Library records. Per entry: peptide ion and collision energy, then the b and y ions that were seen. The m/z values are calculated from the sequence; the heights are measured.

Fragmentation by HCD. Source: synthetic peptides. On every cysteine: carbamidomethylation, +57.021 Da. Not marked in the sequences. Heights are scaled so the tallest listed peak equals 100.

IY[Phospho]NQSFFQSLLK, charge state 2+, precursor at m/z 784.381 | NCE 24
[147.113,20.00] y1
[260.197,22.00] y2
[357.121,100.00] b2
[373.281,9.00] y3
[460.313,29.00] y4
[471.164,37.01] b3
[588.372,26.00] y5
[599.223,54.00] b4
[606.325,4.00] y10++
[686.255,21.00] b5
[727.839,11.00] y11++
[735.440,68.99] y6
[833.323,17.00] b6
[882.508,50.98] y7
[969.540,96.00] y8
[980.391,8.00] b7
[1097.599,27.00] y9
[1108.450,9.00] b8
[1195.482,3.00] b9
[1211.642,79.98] y10
[1308.566,4.00] b10
[1421.650,9.00] b11
[1454.672,13.00] y11

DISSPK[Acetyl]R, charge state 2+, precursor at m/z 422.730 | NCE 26
[175.119,3.00] y1
[229.118,14.00] b2
[316.150,2.00] b3
[442.277,15.00] y3
[529.309,13.00] y4
[616.341,100.00] y5

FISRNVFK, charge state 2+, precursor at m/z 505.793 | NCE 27
[147.113,54.98] y1
[261.160,16.00] b2
[294.181,43.99] y2
[309.672,2.00] b5++
[359.206,12.00] b6++
[375.716,8.00] y6++
[393.250,2.00] y3
[432.259,16.00] y7++
[504.293,5.00] b4
[507.293,3.00] y4
[618.336,14.00] b5
[663.394,4.00] y5
[717.404,91.02] b6
[750.426,91.99] y6
[863.510,12.00] y7
[864.473,100.00] b7

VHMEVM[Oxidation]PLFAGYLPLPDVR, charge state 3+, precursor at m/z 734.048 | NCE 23
[274.187,6.00] y2
[348.706,18.99] y6++
[372.164,3.00] b6++
[405.248,7.00] y7++
[420.691,5.00] b7++
[477.233,13.00] b8++
[486.267,10.00] y4
[550.767,16.00] b9++
[586.286,11.00] b10++
[596.286,2.00] b5
[599.351,2.00] y5
[614.796,17.00] b11++
[696.404,100.00] y6
[729.411,2.00] y13++
[743.321,12.00] b6
[752.870,22.00] b13++
[801.396,2.00] b14++
[809.488,14.00] y7
[857.938,2.00] b15++
[953.458,8.00] b8
[972.551,6.00] y8
[1029.573,16.00] y9
[1100.610,10.00] y10
[1171.564,4.00] b10
[1228.585,10.00] b11
[1247.678,8.00] y11
[1391.649,9.00] b12
[1504.733,4.00] b13

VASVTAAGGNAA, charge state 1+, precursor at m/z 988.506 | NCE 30
[171.113,19.74] b2
[258.145,19.74] b3
[458.261,34.20] b5
[460.215,60.55] y6
[529.298,55.27] b6
[531.252,38.16] y7
[600.335,61.87] b7
[632.300,59.23] y8
[828.421,35.52] b10
[899.458,100.00] b11

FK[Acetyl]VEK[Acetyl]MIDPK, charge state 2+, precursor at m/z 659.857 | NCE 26
[147.113,2.00] y1
[244.166,85.01] y2
[318.181,79.00] b2
[359.193,17.00] y3
[417.250,22.00] b3
[472.277,6.00] y4
[501.270,1.00] y8++
[546.292,7.00] b4
[586.323,11.00] y9++
[603.317,10.00] y5
[716.398,9.00] b5
[773.423,12.00] y6
[847.438,10.00] b6
[902.465,42.99] y7
[960.522,9.00] b7
[1001.534,100.00] y8
[1075.549,22.00] b8
[1171.639,3.00] y9

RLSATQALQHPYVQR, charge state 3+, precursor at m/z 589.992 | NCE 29
[175.119,6.00] y1
[303.178,2.00] y2
[329.188,3.00] b6++
[331.685,10.00] y5++
[364.706,16.00] b7++
[400.214,15.00] y6++
[402.246,3.00] y3
[421.248,6.00] b8++
[464.243,2.00] y7++
[485.277,2.00] b9++
[520.785,3.00] y8++
[529.309,3.00] b5
[553.807,26.00] b10++
[565.309,8.00] y4
[657.368,11.00] b6
[662.362,100.00] y5
[683.865,4.00] b12++
[728.405,31.01] b7
[733.399,5.00] b13++
[797.428,4.00] b14++
[799.421,29.00] y6
[806.434,3.00] y14++
[841.489,22.00] b8
[927.480,13.00] y7
[969.548,40.99] b9
[1040.564,2.00] y8
[1106.607,4.00] b10

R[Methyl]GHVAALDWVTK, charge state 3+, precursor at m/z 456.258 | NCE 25
[147.113,7.00] y1
[183.106,11.00] b3++
[232.640,48.00] b4++
[248.160,18.01] y2
[268.159,54.00] b5++
[303.677,28.00] b6++
[347.229,6.00] y3
[360.219,3.00] b7++
[365.204,100.00] b3
[417.733,21.00] b8++
[452.250,2.00] y8++
[464.273,12.00] b4
[501.785,1.00] y9++
[510.772,8.00] b9++
[533.308,14.00] y4
[535.310,7.00] b5
[560.307,3.00] b10++
[606.347,11.00] b6
[610.830,1.00] b11++
[648.335,23.00] y5
[719.431,1.00] b7
[761.419,21.00] y6
[832.456,38.99] y7
[834.458,17.00] b8
[903.493,33.01] y8
[1020.537,3.00] b9

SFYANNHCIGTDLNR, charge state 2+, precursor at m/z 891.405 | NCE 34
[175.119,37.99] y1
[235.108,62.01] b2
[289.162,11.00] y2
[398.171,35.01] b3
[402.246,89.01] y3
[469.208,7.00] b4
[517.273,11.00] y4
[543.261,20.00] y9++
[583.251,9.00] b5
[618.321,9.00] y5
[657.304,9.00] y11++
[675.342,81.98] y6
[692.823,14.00] y12++
[697.294,3.00] b6
[774.355,11.00] y13++
[788.426,60.99] y7
[834.353,13.00] b7
[948.457,100.00] y8
[994.384,10.00] b8
[1085.516,50.00] y9
[1107.468,3.00] b9
[1199.559,26.00] y10
[1313.602,26.00] y11
[1380.564,2.00] b12
[1384.639,23.00] y12
[1547.702,6.00] y13

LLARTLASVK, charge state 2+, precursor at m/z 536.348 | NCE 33
[147.113,85.99] y1
[227.175,10.00] b2
[246.181,21.00] y2
[298.213,1.00] b3
[333.213,14.00] y3
[370.245,2.00] b7++
[404.250,6.00] y4
[413.761,4.00] b8++
[423.264,3.00] y8++
[454.314,4.00] b4
[479.806,10.00] y9++
[555.361,4.00] b5
[618.382,4.00] y6
[668.445,9.00] b6
[739.482,33.01] b7
[826.515,100.00] b8
[845.520,18.01] y8
[925.583,66.99] b9
[958.604,7.00] y9

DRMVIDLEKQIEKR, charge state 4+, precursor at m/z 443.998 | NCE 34
[175.119,18.99] y1
[272.135,26.00] b2
[303.214,26.00] y2
[337.203,2.00] y5++
[348.545,10.00] y8+++
[386.887,6.00] y9+++
[401.251,25.00] y6++
[403.176,43.99] b3
[424.582,1.00] y10+++
[432.257,15.00] y3
[465.772,26.00] y7++
[502.244,100.00] b4
[522.314,31.01] y8++
[545.341,16.00] y4
[579.828,66.99] y9++
[614.821,1.00] b10++
[615.328,11.00] b5
[636.370,9.00] y10++
[673.399,22.00] y5
[730.355,14.00] b6
[801.494,10.00] y6
[930.537,5.00] y7

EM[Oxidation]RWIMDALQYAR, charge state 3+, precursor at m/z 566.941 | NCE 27
[175.119,13.00] y1
[246.156,7.00] y2
[269.143,6.00] y4++
[310.136,6.00] b4++
[325.685,9.00] y5++
[366.679,5.00] b5++
[409.219,46.00] y3
[484.237,8.00] y8++
[489.712,12.00] b7++
[525.231,12.00] b8++
[537.278,100.00] y4
[619.266,9.00] b4
[645.802,3.00] b10++
[650.362,37.99] y5
[711.869,5.00] y11++
[721.399,26.00] y6
[732.350,27.00] b5
[836.426,49.00] y7
[863.390,8.00] b6
[967.467,24.00] y8
[978.417,11.00] b7
[1049.454,24.00] b8
[1162.538,6.00] b9

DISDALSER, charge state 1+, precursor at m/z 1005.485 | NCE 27
[175.119,31.01] y1
[229.118,2.00] b2
[304.162,3.00] y2
[391.194,3.00] y3
[431.177,3.00] b4
[502.214,17.00] b5
[504.278,4.00] y4
[575.315,100.00] y5
[615.298,9.00] b6
[690.342,4.00] y6
[702.330,4.00] b7
[777.374,3.00] y7
[831.373,1.00] b8
[890.458,66.99] y8

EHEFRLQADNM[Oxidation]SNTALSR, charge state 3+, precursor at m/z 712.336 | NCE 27
[175.119,20.00] y1
[262.151,7.00] y2
[267.109,42.99] b2
[375.235,11.00] y3
[396.151,13.00] b3
[446.272,11.00] y4
[448.219,7.00] y8++
[470.735,8.00] b7++
[505.240,8.00] y9++
[547.320,20.00] y5
[563.767,11.00] b9++
[598.272,6.00] y11++
[620.789,9.00] b10++
[661.363,23.00] y6
[662.302,6.00] y12++
[694.307,18.99] b11++
[699.321,9.00] b5
[748.395,39.99] y7
[870.428,54.98] y15++
[895.430,13.00] y8
[934.950,100.00] y16++
[1009.473,14.00] y9
[1011.501,7.00] b8
[1124.500,7.00] y10
[1126.528,8.00] b9
[1240.571,8.00] b10